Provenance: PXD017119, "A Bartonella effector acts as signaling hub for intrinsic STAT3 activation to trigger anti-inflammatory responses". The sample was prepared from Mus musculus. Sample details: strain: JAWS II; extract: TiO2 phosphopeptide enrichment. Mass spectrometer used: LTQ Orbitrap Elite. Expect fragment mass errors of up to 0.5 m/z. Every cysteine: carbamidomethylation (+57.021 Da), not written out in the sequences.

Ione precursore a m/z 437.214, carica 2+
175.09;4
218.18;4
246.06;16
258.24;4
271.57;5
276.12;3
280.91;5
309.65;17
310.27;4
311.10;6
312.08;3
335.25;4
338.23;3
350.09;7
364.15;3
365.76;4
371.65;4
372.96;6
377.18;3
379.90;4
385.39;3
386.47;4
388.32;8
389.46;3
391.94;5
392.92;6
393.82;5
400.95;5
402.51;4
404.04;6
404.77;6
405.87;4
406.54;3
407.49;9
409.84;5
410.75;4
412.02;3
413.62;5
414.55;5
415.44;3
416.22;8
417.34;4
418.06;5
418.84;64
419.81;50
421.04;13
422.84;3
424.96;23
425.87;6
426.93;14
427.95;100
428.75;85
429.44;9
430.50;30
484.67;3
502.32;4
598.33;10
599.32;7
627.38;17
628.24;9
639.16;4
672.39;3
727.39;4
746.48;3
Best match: FSLLS(ph)AR
Posterior probability: 45%
Also possible: FS(ph)LLSAR (confidence 20%); Y(ph)KNIGAK (confidence 5%); another sequence or form (confidence 30%)
Peak assignments, taking the likeliest candidate: 427.95 -> prec-H2O 2+ | 246.06 -> y(2) | 175.09 -> y(1)